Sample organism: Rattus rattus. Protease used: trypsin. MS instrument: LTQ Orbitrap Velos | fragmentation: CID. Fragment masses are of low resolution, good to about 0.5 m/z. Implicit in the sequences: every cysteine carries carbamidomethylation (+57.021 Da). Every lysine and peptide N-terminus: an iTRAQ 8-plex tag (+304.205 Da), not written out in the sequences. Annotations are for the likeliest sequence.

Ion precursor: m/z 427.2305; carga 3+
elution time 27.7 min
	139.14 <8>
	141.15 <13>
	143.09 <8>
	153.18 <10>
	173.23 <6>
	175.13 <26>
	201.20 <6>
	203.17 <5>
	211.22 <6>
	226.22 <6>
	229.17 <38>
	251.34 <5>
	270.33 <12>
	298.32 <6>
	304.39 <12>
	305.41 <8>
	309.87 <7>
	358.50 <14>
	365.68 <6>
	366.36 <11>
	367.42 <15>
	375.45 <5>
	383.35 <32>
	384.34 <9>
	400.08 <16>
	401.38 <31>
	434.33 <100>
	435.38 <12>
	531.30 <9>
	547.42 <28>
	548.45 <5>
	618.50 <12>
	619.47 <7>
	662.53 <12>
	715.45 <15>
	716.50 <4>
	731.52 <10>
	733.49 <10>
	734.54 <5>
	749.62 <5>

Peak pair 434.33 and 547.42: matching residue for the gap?
The residue matching the gap of 113.09 is leucine or isoleucine (L/I), residue mass 113.08.

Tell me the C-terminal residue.
Arginine, R.

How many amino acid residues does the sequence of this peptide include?
A total of 8 residues.

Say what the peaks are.
175.13 (y1 +R), 304.39 (y2 +E), 531.30 (y4 +LN), 618.50 (y5 +S), 309.87 (y5++), 733.49 (y6 +D), 367.42 (y6++), 434.33 (b1 +E), 547.42 (b2 +I), 662.53 (b3 +D), 749.62 (b4 +S), 375.45 (b4++), 358.50 (y6-H2O++), 731.52 (b4-H2O), 366.36 (b4-H2O++), 435.38 (b1 M+1), 548.45 (b2 M+1), 734.54 (y6 M+1)

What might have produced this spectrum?
EIDSLNER, 99%

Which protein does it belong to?
WD repeat-containing protein 37 (Wdr37, A0ABK0LE87, Rattus norvegicus), residues 82 to 89.

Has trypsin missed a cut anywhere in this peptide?
It has none.